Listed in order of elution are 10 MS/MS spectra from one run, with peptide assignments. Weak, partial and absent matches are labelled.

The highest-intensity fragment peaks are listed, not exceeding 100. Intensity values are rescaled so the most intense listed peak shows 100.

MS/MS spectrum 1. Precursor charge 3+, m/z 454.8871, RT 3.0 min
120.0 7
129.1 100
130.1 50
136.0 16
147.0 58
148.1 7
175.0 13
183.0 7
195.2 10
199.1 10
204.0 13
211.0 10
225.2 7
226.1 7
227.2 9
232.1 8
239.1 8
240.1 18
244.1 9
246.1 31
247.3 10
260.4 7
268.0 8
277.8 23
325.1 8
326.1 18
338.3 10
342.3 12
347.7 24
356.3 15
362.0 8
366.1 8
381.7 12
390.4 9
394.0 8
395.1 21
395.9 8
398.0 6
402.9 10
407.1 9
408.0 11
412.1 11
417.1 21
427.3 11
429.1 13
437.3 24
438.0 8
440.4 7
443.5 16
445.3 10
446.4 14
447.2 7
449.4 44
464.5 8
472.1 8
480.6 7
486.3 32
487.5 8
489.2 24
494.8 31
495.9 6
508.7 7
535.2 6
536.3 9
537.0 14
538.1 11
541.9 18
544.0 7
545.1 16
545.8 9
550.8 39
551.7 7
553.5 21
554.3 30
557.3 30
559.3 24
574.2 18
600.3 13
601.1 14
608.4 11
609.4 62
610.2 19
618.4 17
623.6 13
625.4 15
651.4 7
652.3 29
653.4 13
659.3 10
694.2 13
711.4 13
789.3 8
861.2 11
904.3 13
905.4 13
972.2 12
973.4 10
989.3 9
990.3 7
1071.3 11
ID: KQCVDHYNEVK
Conf.: secure
PTMs: none | Taxon: Homo sapiens | Residues the ladder does not order: K1-D5
Assigned peaks: 129.1 y1-H2O+ or b2++, 147.0 y1+, 494.8 b8++, 246.1 y2+, 652.3 y5+, 559.3 b9++, 489.2 y4+, 395.1 y6++, 574.2 b5+, 136.0 imm. Y, 356.3 b6++, 653.4 y5+ isotope, 239.1 b2-H2O+, 789.3 y6+, 472.1 y4-NH3+

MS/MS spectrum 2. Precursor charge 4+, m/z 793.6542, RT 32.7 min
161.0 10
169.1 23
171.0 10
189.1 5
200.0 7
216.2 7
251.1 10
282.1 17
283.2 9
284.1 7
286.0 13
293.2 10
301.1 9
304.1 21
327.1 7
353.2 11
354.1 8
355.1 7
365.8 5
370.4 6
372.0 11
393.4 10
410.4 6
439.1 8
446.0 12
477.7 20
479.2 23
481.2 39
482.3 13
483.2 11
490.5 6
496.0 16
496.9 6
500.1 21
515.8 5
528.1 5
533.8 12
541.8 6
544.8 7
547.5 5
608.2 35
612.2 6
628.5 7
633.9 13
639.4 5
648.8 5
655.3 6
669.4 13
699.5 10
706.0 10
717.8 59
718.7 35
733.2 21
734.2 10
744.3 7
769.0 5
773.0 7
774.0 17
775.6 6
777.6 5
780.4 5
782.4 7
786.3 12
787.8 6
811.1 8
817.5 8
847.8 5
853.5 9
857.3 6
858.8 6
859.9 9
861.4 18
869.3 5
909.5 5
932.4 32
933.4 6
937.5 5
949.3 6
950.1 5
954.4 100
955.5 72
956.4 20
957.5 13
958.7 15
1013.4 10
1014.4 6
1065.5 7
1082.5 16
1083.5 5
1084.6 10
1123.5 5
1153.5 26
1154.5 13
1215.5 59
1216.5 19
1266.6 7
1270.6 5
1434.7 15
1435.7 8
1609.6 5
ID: TSDYEQSETSKPALAQPALAQPASAKPVER via the M+1 peak
Conf.: favoured
Alternatives: TSDYEQSETSKPALAQ(deam)PALAQPASAKPVER, outside chance
Either deamidation, or the instrument picked a heavier isotope.
Taxon: Homo sapiens
Assigned peaks for the first candidate: 954.4 y9+, 955.5 y9+ isotope, 717.8 y14++, 1153.5 y11+, 500.1 y4+, 304.1 y2+, 477.7 y9++, 1082.5 y10+, 1434.7 y14+, 633.9 y12++, 1154.5 y11+ isotope, 669.4 y13++, 286.0 b3-H2O+ or y2-H2O+, 786.3 y7+, 171.0 b2-H2O+, 161.0 a2+, 859.9 b16-H2O++, 439.1 a4+, 817.5 y16++, 811.1 b7+, 1435.7 y14+ isotope, 773.0 y15-H2O++, 1266.6 y12+, 541.8 y10++, 857.3 y8+, 909.5 y18++, 937.5 y9-NH3+, 189.1 b2+, 1083.5 y10+ isotope

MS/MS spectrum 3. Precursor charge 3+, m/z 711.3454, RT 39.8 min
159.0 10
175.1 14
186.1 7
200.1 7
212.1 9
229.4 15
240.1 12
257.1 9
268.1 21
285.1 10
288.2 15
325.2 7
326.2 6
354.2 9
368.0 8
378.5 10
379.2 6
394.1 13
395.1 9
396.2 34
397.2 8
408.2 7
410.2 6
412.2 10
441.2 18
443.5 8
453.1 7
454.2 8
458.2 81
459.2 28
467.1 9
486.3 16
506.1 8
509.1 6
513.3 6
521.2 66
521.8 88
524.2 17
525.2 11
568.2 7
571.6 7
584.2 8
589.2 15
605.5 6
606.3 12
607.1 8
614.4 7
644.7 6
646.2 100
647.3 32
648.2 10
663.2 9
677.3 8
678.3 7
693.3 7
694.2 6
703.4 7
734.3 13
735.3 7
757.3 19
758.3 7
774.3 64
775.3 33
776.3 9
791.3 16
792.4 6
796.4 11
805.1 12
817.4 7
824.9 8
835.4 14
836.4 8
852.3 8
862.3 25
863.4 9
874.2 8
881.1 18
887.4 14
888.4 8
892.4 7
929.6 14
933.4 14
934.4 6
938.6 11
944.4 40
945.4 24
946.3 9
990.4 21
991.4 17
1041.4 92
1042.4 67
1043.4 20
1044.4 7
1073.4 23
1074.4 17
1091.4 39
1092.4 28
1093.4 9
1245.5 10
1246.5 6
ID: GAAGPP(ox)GPP(ox)GAAGTPGLQGMPGER
Conf.: favoured
Assigned peaks: 646.2 y6+, 1041.4 y10+, 458.2 y4+, 1042.4 y10+ isotope, 521.2 y10++, 774.3 y7+, 944.4 y9+, 1091.4 b14+, 396.2 b10++, 775.3 y7+ isotope, 647.3 y6+ isotope, 459.2 y4+ isotope, 1092.4 b14+ isotope, 862.3 b11+, 945.4 y9+ isotope, 1073.4 b14-H2O+, 990.4 b13+, 757.3 y7-NH3+, 441.2 y4-NH3+, 1074.4 b14-H2O+ isotope, 524.2 b7+, 791.3 b10+, 589.2 y5+, 887.4 y8+, 933.4 b12+, 175.1 y1+, 734.3 b9+, 805.1 y17++, 938.6 y20++, 1245.5 b16+, 257.1 b4+, 467.1 b6+ or b12++, 863.4 b11+ isotope, 354.2 b5+, 888.4 y8+ isotope, 506.1 b7-H2O+, 735.3 b9+ isotope, 758.3 y7-NH3+ isotope, 200.1 b3+, 1246.5 b16+ isotope, 934.4 b12+ isotope, 792.4 b10+ isotope

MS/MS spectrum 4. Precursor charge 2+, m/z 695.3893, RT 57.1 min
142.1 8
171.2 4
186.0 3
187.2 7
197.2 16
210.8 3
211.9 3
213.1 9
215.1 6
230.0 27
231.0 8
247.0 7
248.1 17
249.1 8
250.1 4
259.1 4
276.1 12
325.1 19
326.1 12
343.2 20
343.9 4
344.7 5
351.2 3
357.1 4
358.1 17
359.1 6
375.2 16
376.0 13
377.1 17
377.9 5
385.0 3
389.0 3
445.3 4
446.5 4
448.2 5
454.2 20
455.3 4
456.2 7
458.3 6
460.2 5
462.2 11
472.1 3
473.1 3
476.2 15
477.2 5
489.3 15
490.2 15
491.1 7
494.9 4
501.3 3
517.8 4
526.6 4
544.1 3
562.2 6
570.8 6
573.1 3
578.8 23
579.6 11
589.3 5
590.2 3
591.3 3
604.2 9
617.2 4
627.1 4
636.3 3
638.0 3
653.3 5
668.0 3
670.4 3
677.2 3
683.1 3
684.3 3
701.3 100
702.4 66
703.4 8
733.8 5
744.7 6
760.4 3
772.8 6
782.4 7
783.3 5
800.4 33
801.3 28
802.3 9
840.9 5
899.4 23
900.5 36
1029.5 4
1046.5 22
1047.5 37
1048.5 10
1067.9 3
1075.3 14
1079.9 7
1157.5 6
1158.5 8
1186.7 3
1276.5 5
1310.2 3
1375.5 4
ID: ITQFVVPDLQTK via the M+1 peak
Conf.: probable
PTMs: none | Taxon: Homo sapiens | Residues the ladder does not order: I1-T2, L9-Q10, T11-K12
Assigned peaks: 701.3 y6+, 900.5 b8+, 800.4 y7+, 230.0 y2-H2O+, 899.4 y8+, 578.8 y10-H2O++, 1046.5 y9+, 343.2 b3+, 325.1 b3-H2O+, 358.1 y3-H2O+, 248.1 y2+, 197.2 b2-H2O+, 490.2 b4+, 489.3 y4+, 462.2 a4+, 604.2 y5+, 782.4 y7-H2O+, 187.2 a2+, 1157.5 y10-NH3+, 215.1 b2+, 589.3 b5+, 1029.5 y9-NH3+, 670.4 b6-H2O+, 684.3 y6-NH3+, 351.2 y6++

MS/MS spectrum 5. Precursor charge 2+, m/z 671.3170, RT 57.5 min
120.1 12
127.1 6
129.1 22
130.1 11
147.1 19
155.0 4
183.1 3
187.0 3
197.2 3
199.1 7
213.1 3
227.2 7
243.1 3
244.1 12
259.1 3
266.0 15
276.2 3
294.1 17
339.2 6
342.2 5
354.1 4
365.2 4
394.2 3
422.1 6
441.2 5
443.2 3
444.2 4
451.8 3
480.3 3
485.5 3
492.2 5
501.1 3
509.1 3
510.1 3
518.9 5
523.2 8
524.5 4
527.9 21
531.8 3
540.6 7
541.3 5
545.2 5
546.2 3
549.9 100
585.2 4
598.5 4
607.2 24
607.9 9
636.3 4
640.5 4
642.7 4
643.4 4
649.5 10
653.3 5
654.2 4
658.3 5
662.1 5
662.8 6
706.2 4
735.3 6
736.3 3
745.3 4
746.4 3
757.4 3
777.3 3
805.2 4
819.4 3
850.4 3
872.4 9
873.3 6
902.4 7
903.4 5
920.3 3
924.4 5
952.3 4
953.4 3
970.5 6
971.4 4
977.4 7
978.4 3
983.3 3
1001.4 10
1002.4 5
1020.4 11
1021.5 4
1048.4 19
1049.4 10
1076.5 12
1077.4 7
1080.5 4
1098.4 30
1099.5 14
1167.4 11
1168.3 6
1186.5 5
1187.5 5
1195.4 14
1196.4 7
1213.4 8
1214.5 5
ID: GADPEDVITGAFK plus a sodium ion in place of a proton (+21.982 Da), site not determined
Conf.: probable
Taxon: Homo sapiens
Assigned peaks: 549.9 y10++, 1098.4 y10+, 607.2 b6+, 129.1 b2+, 1048.4 b11+, 147.1 y1+, 294.1 y2+, 1099.5 y10+ isotope, 1195.4 b12+, 120.1 imm. F, 244.1 b3+, 1167.4 a12+, 1020.4 a11+, 1049.4 b11+ isotope, 1001.4 y9+, 1213.4 y11+, 523.2 y5+, 977.4 b10+, 902.4 b9-H2O+, 422.1 y4+, 735.3 y7+, 1214.5 y11+ isotope, 1002.4 y9+ isotope, 492.2 b5+, 903.4 b9-H2O+ isotope, 636.3 y6+, 706.2 b7+, 365.2 y3+, 1080.5 y10-H2O+, 819.4 b8+, 983.3 y9-H2O+, 920.3 b9+, 276.2 y2-H2O+, 850.4 y8+, 978.4 b10+ isotope, 736.3 y7+ isotope

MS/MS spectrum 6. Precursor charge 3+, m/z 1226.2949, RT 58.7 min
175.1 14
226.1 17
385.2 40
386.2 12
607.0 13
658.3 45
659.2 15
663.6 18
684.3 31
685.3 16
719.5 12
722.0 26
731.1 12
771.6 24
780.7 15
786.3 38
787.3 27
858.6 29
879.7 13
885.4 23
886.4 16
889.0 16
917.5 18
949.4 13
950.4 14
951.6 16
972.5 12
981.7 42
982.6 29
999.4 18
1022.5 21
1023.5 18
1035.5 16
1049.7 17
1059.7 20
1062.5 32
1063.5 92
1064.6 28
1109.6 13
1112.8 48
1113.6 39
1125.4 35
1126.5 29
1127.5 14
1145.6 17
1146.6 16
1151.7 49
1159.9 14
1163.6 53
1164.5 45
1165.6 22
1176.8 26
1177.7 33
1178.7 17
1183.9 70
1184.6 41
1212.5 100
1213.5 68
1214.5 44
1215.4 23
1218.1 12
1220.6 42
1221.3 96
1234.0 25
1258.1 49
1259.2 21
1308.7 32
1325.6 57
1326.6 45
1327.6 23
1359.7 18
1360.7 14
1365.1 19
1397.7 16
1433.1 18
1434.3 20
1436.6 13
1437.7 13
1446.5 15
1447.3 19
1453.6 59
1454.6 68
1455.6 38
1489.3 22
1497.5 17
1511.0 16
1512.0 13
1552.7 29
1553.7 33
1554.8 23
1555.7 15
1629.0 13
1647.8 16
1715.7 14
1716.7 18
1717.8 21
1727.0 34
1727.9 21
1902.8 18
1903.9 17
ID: KPPVFDQHLTPVTVSEGEYVQLSCHVQGSEPIR
Conf.: probable
PTMs: none | Taxon: Homo sapiens | Residues the ladder does not order: P3-D6, P11-V12, S15-E16, G28-E30, P31-I32
Assigned peaks: 1212.5 y11+, 1063.5 b19++, 1183.9 y32+++, 1213.5 y11+ isotope, 1453.6 y13+, 1325.6 y12+, 1163.6 b10+, 1112.8 b20++, 1164.5 b10+ isotope, 1326.6 y12+ isotope, 658.3 y6+, 1220.6 prec-H2O+++, 981.7 b18++, 385.2 y3+, 786.3 y7+, 1125.4 y10+, 1553.7 y14+ isotope, 1062.5 b9+, 684.3 b6+, 1126.5 y10+ isotope, 858.6 y15++, 1552.7 y14+, 1176.8 b21++, 885.4 y8+, 1022.5 y9+, 1059.7 y19++, 1365.1 y25++, 917.5 b17++, 1359.7 b12+, 1716.7 y15+ isotope, 1433.1 y26++, 226.1 b2+, 1497.5 y27++, 1145.6 b10-H2O+, 886.4 y8+ isotope, 685.3 b6+ isotope, 951.6 y17++, 1446.5 b26++, 659.2 y6+ isotope, 1159.9 y21++, 175.1 y1+, 1360.7 b12+ isotope, 1715.7 y15+, 949.4 b8+, 1436.6 y13-NH3+, 1437.7 y13-NH3+ isotope, 972.5 b18-H2O++, 386.2 y3+ isotope, 731.1 b13++

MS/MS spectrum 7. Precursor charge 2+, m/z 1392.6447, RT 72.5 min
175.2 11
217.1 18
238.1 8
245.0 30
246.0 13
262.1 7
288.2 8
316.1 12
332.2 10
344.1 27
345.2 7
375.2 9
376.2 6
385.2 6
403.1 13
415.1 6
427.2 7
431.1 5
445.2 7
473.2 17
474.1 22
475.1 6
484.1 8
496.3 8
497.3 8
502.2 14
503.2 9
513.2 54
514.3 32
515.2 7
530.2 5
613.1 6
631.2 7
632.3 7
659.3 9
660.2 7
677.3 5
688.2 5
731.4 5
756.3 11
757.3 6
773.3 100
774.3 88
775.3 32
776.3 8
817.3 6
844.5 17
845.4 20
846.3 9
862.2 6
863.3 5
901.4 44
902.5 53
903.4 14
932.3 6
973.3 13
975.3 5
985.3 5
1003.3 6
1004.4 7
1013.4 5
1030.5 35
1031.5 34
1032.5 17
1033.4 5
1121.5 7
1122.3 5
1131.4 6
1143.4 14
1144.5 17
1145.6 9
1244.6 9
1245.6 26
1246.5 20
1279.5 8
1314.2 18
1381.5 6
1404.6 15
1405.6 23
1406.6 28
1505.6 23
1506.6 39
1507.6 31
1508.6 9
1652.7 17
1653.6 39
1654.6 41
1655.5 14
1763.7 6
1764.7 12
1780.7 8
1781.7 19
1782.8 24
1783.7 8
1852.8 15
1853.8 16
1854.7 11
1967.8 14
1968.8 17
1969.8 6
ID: ASPFVEGEDAQFTC(cam)TIEGAPYPQ(deam)IR
Conf.: probable
PTMs: carbamidomethylation on C14 and deamidation on Q23 | Taxon: Homo sapiens | Residues the ladder does not order: A1-F4, I16-E17, A19-P20, Y21-Q23
Assigned peaks: 902.5 y8+, 1654.6 y14+ isotope, 1653.6 y14+, 1506.6 y13+, 1507.6 y13+ isotope, 1245.6 y11+, 1782.8 y15+ isotope, 1405.6 y12+, 474.1 a5+, 845.4 y7+, 1246.5 y11+ isotope, 1781.7 y15+, 1968.8 y17+ isotope, 1144.5 y10+, 1853.8 y16+ isotope, 1852.8 y16+, 502.2 b5+, 903.4 y8+ isotope, 1967.8 y17+, 403.1 b4+, 1764.7 y15-NH3+, 756.3 y6-H2O+, 175.2 y1+, 375.2 a4+, 846.3 y7+ isotope, 1145.6 y10+ isotope, 659.3 y5-H2O+, 238.1 b3-H2O+, 496.3 y4-H2O+, 484.1 b5-H2O+, 288.2 y2+, 631.2 b6+, 1131.4 b11+, 613.1 b6-H2O+, 385.2 b4-H2O+, 1003.3 b10+, 1763.7 y15-H2O+, 817.3 b8+, 932.3 b9+, 688.2 b7+, 985.3 b10-H2O+, 975.3 a10+, 1013.4 y9-H2O+, 677.3 y5+

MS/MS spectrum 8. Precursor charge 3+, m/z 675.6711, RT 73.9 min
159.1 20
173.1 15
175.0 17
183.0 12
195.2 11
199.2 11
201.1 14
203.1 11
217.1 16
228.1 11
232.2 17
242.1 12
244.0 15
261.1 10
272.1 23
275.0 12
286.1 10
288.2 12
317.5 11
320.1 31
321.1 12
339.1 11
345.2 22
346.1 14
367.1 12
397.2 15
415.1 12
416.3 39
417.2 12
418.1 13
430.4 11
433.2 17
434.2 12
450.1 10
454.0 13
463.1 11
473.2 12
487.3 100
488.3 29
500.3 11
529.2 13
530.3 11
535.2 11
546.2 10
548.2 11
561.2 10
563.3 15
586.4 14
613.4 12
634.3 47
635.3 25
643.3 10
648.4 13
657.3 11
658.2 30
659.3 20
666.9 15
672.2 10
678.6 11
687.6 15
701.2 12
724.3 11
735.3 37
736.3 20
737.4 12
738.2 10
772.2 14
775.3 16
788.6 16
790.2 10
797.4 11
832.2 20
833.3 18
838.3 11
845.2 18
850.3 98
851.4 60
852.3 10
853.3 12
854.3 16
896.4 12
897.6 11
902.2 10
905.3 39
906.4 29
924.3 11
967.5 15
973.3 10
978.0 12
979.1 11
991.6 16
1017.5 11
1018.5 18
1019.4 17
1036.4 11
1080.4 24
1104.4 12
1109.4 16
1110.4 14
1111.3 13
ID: DGFIDKNDLR(cit)DTFAALGR
Conf.: probable
PTMs: citrullination on R10 | Taxon: Homo sapiens | Residues the ladder does not order: D1-F3, K6-D8
Assigned peaks: 487.3 y5+, 850.3 y8+, 851.4 y8+ isotope, 634.3 y6+, 416.3 y4+, 905.3 b8+, 735.3 y7+, 320.1 b3+, 658.2 b6-H2O+, 488.3 y5+ isotope, 635.3 y6+ isotope, 345.2 y3+, 736.3 y7+ isotope, 1018.5 b9+, 232.2 y2+, 175.0 y1+, 433.2 b4+, 173.1 y3++ or b2+, 417.2 y4+ isotope, 853.3 y15++, 548.2 b5+

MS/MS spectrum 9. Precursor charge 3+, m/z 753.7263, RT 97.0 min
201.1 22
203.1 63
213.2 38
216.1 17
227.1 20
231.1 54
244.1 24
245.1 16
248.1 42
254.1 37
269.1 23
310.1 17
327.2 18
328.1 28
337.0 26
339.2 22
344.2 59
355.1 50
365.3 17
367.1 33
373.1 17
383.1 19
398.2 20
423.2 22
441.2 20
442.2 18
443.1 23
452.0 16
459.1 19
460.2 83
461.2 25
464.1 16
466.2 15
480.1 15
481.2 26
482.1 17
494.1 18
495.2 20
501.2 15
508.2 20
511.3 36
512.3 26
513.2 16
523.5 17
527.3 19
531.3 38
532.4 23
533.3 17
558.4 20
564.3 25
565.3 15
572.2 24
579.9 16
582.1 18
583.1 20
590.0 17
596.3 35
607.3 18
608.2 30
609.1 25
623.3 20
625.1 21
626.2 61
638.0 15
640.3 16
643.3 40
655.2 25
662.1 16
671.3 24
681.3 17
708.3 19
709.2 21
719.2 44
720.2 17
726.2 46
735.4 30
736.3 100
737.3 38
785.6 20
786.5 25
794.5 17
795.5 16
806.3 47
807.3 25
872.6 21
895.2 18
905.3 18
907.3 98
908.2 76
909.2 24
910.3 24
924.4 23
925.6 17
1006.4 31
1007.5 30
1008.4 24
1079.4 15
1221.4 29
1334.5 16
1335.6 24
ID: MVLVDLPGVIN(deam)TVTSGMAPDTK
Conf.: uncertain
Alternatives: MVLVDLPGVINTVTSGMAPDTK via the M+1 peak, outside chance
Either deamidation, or the instrument picked a heavier isotope.
Taxon: Homo sapiens
Assigned peaks for the first candidate: 907.3 y9+, 460.2 y4+, 203.1 a2+, 344.2 b3+, 231.1 b2+, 806.3 y8+, 719.2 y7+, 248.1 y2+, 531.3 y5+, 1006.4 y10+, 461.2 y4+ isotope, 807.3 y8+ isotope, 671.3 b6+, 1335.6 y13+, 924.4 b9+, 443.1 b4+ or y4-NH3+, 558.4 b5+, 925.6 b9+ isotope, 720.2 y7+ isotope, 662.1 y6+

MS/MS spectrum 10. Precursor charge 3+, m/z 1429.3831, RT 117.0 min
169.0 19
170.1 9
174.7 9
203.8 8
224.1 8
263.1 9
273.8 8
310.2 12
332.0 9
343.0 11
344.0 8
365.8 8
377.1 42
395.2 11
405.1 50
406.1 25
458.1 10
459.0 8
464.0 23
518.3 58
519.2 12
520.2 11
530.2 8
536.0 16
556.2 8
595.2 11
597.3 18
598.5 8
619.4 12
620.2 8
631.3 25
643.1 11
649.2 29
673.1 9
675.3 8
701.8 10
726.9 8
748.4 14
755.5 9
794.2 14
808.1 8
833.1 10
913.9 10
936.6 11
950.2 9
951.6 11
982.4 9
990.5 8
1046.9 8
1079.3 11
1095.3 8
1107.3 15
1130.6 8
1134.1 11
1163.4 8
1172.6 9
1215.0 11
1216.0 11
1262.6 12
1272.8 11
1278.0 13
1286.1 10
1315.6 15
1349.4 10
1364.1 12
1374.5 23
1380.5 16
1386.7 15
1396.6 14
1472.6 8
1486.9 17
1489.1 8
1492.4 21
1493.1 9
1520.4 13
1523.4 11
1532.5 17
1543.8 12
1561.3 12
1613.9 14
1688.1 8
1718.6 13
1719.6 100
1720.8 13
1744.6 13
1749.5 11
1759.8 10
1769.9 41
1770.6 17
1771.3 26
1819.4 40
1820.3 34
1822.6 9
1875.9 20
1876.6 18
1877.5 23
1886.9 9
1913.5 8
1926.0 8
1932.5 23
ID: EPPVLIVTPLEDQQ(deam)VFVGDRVEMAVEVSEEGAQVMWMK
Conf.: outside chance
Alternatives: EPPVLIVTPLEDQ(deam)QVFVGDRVEMAVEVSEEGAQVMWMK, outside chance; EPPVLIVTPLEDQQVFVGDRVEMAVEVSEEGAQ(deam)VMWMK, outside chance
The fragments leave the site open.
Assigned peaks for the first candidate: 1719.6 y30++, 518.3 b5-H2O+, 405.1 b4-H2O+, 1769.9 y31++, 1819.4 y32++, 649.2 b6+, 631.3 b6-H2O+, 1932.5 y34++, 464.0 y3+, 1492.4 y26++, 1875.9 y33++, 536.0 b5+, 748.4 b7+, 519.2 b5-H2O+ isotope, 1364.1 y24++, 595.2 y4+, 1523.4 y13+, 1079.3 y9+, 950.2 y8+, 1688.1 b31-H2O++

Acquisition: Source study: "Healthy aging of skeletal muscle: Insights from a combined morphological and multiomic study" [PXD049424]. organism=Homo sapiens. The proteins had been digested by trypsin. Acquired on Orbitrap Fusion Lumos with HCD. Fragment m/z values are accurate only to about 0.5.